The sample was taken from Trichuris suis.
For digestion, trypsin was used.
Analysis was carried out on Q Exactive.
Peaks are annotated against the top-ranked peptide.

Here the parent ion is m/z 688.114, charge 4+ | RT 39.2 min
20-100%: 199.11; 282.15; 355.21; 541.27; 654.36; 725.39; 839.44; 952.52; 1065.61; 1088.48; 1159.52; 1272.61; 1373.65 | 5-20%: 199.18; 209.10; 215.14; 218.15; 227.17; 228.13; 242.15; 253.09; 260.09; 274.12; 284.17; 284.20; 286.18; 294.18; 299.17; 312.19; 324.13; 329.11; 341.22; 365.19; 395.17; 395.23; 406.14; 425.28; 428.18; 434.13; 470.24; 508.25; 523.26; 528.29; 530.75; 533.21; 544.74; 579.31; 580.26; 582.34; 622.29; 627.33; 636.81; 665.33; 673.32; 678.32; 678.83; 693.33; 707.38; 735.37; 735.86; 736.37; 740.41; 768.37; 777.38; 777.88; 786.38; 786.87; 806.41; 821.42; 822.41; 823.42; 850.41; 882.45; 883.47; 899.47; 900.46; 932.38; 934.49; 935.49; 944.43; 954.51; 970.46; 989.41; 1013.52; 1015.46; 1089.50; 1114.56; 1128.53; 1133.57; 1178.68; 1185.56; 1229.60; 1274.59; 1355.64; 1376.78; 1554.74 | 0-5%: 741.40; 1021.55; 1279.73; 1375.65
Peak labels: 199.11 internal-TP; 199.18 internal-IL-CO; 209.10 internal-HA; 215.14 internal-LT; 218.15 y2; 227.17 internal-IL; 228.13 internal-LN; 253.09 internal-DH; 260.09 b3; 274.12 internal-C[+71.0371]V; 286.18 internal-ALT; 299.17 internal-LNA; 312.19 internal-LTP; 324.13 internal-ADH; 341.22 internal-LLN; 355.21 y3; 365.19 internal-HGVA; 395.17 internal-ADHA; 406.14 a4; 425.28 internal-PTIL; 434.13 b4; 470.24 y4; 523.26 y5-H2O; 533.21 b5; 541.27 y5; 544.74 b10++; 580.26 b11++; 636.81 b12++; 654.36 y6; 678.32 b13-H2O++; 678.83 b13-H2O++ isotope; 707.38 y7-H2O; 725.39 y7; 735.86 b14++; 777.38 b15-H2O++; 777.88 b15-H2O++ isotope; 786.38 b15++; 821.42 y8-H2O; 822.41 y8-NH3; 839.44 y8; 899.47 b17++; 932.38 b8; 935.49 y9-NH3; 952.52 y9; 989.41 b9; 1065.61 y10; 1088.48 b10; 1159.52 b11; 1178.68 y11; 1272.61 b12; 1279.73 y12; 1355.64 b13-H2O; 1373.65 b13; 1376.78 y13
Potential peptides:
* SGDC[+71.0371]VYVHGVALTPTILLNALADHAK (90%)
Modifications: propionamide on C4; Elemental formula: C122H197N33O37S; Matched intensity: 69%; Backbone bonds with an ion: 20 of 25; Observed mass: 2748.427 Da; Order not shown by the fragments: S1-D3, Y6-H8, A25-K26